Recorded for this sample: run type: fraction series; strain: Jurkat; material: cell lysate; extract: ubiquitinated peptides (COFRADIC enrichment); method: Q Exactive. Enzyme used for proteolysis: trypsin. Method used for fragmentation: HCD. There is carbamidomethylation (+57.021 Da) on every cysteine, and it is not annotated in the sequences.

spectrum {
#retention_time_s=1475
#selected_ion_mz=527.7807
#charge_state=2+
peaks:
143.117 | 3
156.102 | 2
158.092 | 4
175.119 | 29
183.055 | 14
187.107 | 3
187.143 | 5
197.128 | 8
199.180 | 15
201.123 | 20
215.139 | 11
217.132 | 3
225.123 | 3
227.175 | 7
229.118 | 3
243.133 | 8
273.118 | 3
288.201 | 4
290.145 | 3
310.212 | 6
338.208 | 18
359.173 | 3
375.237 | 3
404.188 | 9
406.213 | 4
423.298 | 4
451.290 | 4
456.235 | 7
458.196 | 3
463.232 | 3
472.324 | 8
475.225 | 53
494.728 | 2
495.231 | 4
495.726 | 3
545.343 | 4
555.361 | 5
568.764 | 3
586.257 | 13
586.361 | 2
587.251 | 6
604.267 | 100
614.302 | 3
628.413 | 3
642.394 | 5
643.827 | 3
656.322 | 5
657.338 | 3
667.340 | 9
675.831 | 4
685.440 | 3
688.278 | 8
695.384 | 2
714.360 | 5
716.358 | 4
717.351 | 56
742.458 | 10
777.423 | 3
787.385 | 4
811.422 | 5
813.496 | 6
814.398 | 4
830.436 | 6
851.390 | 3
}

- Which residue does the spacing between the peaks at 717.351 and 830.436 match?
  The residue matching the gap of 113.085 is leucine or isoleucine (L/I), residue mass 113.084.

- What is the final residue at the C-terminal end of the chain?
  Arginine (R)

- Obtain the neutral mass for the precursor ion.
  1053.547 Da, where the mass equals 2 times (m/z − 1.00728).

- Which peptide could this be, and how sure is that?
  {"[-17.0265]-QIIIEANDR": 0.99}

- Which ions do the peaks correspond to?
  175.119 y1 | 290.145 y2 | 404.188 y3 | 475.225 y4 | 604.267 y5 | 717.351 y6 | 830.436 y7 | 225.123 b2 | 338.208 b3 | 451.290 b4 | 158.092 y1-NH3 | 273.118 y2-NH3 | 458.196 y4-NH3 | 586.257 y5-H2O | 197.128 a2 | 310.212 a3 | 423.298 a4 | 199.180 int(II-CO) | 215.139 int(IE-CO) | 227.175 int(II) | 243.133 int(IE)

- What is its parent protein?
  Spermatogenesis-defective protein 39 homolog (VIPAS39, Q9H9C1), residues 300 to 308.

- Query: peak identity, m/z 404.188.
  The peak at m/z 404.188 is the ion y3, which here means the last 3 residues (NDR), charge 1+.